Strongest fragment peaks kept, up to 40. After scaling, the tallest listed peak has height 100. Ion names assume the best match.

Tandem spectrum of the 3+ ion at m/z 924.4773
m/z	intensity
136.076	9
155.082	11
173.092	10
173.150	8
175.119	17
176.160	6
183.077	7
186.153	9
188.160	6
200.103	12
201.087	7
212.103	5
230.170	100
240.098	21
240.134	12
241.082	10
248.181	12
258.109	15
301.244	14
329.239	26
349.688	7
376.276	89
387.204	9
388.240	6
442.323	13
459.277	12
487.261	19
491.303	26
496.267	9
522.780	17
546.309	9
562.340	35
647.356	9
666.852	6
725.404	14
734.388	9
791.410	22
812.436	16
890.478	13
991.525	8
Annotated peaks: 376.276 y1, 491.303 y2, 562.340 y3, 725.404 y4, 812.436 y5, 388.240 b2, 459.277 b3, 546.309 b4, 647.356 b5, 734.388 b6, 791.410 b7, 890.478 b8, 991.525 b9, 155.082 internal-TA-18, 173.092 internal-TA, 183.077 internal-AE-18, 200.103 internal-AQ, 201.087 internal-AE, 240.098 internal-EQ-18, 258.109 internal-EQ, 136.076 immonium Y, 230.170 tag ion
Potential peptides:
  [TMT6plex]-TGASTSGVTAAQAEQELQSYADK[TMT6plex] (confidence 0.99)
PTMs: a TMT 6/10/11-plex tag on the N-terminus and a TMT 6/10/11-plex tag on K23 | Elemental formula: C111[13C]8H193N29[15N]2O44 | Calculated monoisotopic mass: 2770.4027 Da | Precursor mass error: +2.7 ppm | Share of listed intensity explained: 69% | Bonds covered: 13 of 22 | Neutral mass: 2770.410 Da | Stretches of unproven order: T1-G2, A10-Q18

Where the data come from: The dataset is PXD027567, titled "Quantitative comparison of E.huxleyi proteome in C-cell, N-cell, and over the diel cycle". The biological material was derived from Emiliania huxleyi. The protease used was trypsin. Instrument used: Q Exactive HF. Fragmentation used: HCD.